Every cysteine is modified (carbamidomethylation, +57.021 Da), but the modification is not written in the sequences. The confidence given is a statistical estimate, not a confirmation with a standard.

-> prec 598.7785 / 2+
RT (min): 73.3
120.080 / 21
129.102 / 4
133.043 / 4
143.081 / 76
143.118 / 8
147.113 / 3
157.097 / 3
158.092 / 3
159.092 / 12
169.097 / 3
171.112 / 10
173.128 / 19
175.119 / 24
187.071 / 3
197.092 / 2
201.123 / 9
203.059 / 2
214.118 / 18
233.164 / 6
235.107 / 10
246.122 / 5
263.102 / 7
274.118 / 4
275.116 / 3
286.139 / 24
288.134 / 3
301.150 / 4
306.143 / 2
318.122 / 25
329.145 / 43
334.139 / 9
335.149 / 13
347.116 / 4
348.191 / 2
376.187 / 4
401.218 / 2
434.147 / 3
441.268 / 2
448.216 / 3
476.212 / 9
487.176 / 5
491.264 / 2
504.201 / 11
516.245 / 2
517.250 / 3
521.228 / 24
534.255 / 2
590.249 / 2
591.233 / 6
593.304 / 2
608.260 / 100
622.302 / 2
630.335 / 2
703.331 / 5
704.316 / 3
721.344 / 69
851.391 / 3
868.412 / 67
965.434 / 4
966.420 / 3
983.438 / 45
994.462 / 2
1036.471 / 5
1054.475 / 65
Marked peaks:
175.12 → y1 +R
335.15 → y2 +C
521.23 → y3 +W
608.26 → y4 +S
721.34 → y5 +L
868.41 → y6 +F
983.44 → y7 +D
1054.48 → y8 +A
143.08 → b1 +(+43.01)-V
214.12 → b2 +A
329.15 → b3 +D
476.21 → b4 +F
158.09 → y1-17
318.12 → y2-17
504.20 → y3-17
590.25 → y4-18
591.23 → y4-17
703.33 → y5-18
704.32 → y5-17
851.39 → y6-17
965.43 → y7-18
966.42 → y7-17
1036.47 → y8-18
301.15 → a3
448.22 → a4
173.13 → internal LS-28
187.07 → internal AD
201.12 → internal LS
235.11 → internal DF-28
246.12 → internal SW-28
263.10 → internal DF
274.12 → internal SW
334.14 → internal ADF
347.12 → internal WC
348.19 → internal FLS
376.19 → internal DFL
434.15 → internal SWC
120.08 → imm. F
133.04 → imm. C(cam)
159.09 → imm. W
Candidates, best first:
1. (+43.01)-VADFLSWCR (99%)
Error: -1.7 ppm
Explained intensity: 88%
Bond coverage: 8 of 8
Taxon: Homo sapiens
Measured neutral mass: 1195.542 Da
Stretches of unproven order: none

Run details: The sample was obtained from Homo sapiens. The sample: clinical group: histologically normal; time: adult; material: monocytes; extract: basic reversed-phase peptide fractionation; method: basic reversed-phase fractionation, LTQ Orbitrap Elite; fraction: 05. Digested with trypsin. Precursors were fragmented using HCD.